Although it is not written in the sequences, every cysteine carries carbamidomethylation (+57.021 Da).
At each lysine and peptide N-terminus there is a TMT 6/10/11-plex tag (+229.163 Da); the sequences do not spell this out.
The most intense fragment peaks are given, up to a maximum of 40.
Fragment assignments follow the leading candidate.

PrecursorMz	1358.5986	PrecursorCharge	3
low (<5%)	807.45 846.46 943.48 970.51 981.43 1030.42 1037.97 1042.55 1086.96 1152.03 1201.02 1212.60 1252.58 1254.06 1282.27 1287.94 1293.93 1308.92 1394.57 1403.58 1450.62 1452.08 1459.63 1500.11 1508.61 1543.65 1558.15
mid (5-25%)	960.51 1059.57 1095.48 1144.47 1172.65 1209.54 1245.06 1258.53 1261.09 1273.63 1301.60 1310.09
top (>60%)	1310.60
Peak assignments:
ion	m/z
y5	846.46
y6	960.51
y7	1059.57
y8	1172.65
b5	807.45
b6	970.51
y6-NH3	943.48
y7-NH3	1042.55
Candidate peptides:
- SIDYVYDNTS(+79.97)NDNNYFT(+79.97)DEELLVNNQNNK, speculative
- SIDYVYDNT(+79.97)S(+79.97)NDNNYFTDEELLVNNQNNK, speculative
- SIDYVYDNT(+79.97)SNDNNYFT(+79.97)DEELLVNNQNNK, speculative
Precursor neutral mass: 4072.774 Da

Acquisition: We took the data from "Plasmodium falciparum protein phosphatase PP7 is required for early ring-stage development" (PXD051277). Sample source (organism): Plasmodium falciparum 3D7. Experimental condition: strain: 3D7 DiCre PP7-HA:loxP; material: schizonts (saponin-lysed parasite pellet); medium: RPMI 1640 with Albumax II in human erythrocytes; extract: SMOAC phosphopeptide enrichment, basic reversed-phase fractionation; tmt channels: vehicle (DMSO) vs rapamycin-induced PP7 disruption, 5 each; fraction: fraction 4. Proteolysis was carried out with trypsin. MS2 spectra: CID, acquired on Orbitrap Eclipse.